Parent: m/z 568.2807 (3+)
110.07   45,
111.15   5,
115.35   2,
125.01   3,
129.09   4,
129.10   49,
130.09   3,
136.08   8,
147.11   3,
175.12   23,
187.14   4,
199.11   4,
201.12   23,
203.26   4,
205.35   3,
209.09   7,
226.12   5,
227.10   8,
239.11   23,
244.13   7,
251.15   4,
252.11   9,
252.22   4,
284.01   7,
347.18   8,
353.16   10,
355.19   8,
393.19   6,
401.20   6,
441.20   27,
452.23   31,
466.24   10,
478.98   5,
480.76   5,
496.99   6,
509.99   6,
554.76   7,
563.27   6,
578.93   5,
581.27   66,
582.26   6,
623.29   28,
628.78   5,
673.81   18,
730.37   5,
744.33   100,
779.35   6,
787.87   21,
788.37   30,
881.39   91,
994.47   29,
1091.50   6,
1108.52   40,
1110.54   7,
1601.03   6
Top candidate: KDITHNIHYENYR
Match confidence: 99%
Other candidates: none close
Modifications: none; Cleavages seen: 11 of 12; Organism: Homo sapiens
Interpreted peaks:
175.12: y1 +R
452.23: y3 +NY
581.27: y4 +E
744.33: y5 +Y
881.39: y6 +H
441.20: y6^2+
994.47: y7 +I
1108.52: y8 +N
554.76: y8^2+
623.29: y9^2+ +H
673.81: y10^2+ +T
787.87: y12^2+ +DI
244.13: b2 +KD
355.19: b6^2+
563.27: y4-H2O
1091.50: y8-NH3
779.35: y12-NH3^2+
226.12: b2-H2O
227.10: b2-NH3
239.11: TH internal
251.15: IH internal
252.11: HN internal
353.16: THN internal
466.24: ITHN internal
110.07: imm. H
136.08: imm. Y
788.37: y12^2+ isotope

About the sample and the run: The sample derives from Homo sapiens. Which fragmentation method? HCD.